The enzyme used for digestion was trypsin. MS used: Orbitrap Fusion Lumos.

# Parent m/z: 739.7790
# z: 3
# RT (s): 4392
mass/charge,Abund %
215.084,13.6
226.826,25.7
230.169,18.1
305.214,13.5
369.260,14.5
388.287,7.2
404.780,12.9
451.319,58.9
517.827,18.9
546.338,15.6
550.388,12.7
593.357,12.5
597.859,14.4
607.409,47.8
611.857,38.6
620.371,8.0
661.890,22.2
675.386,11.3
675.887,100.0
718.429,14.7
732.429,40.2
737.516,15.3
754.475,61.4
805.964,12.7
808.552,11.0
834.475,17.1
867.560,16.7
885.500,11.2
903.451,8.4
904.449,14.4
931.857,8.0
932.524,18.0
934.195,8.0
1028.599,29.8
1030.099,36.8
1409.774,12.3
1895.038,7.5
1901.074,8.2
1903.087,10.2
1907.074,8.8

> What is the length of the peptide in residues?
Number of residues: 12.

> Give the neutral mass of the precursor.
2216.315 Da, from (m/z − 1.00728) × 3.

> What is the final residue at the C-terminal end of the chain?
Lysine, K.

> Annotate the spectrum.
ion	m/z
cleaved tag	305.214
b1^2+	369.260
b2^2+	404.780
y1	451.319
b4^2+	517.827
b5^2+	546.338
y2	550.388
y3	607.409
b6^2+	611.857
b7^2+	675.887
b8^2+	732.429
b1	737.516
y4	754.475
b9^2+	805.964
b2	808.552
b10^2+	834.475
y5	867.560
y10	1409.774

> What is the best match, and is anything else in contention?
1. [TMTpro]-K[TMTpro]APEGMQIFGVK[TMTpro] | 0.99

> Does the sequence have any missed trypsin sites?
1 left uncut: after K1.

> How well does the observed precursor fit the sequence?
-1.0 ppm, based on a calculated m/z of 739.7797.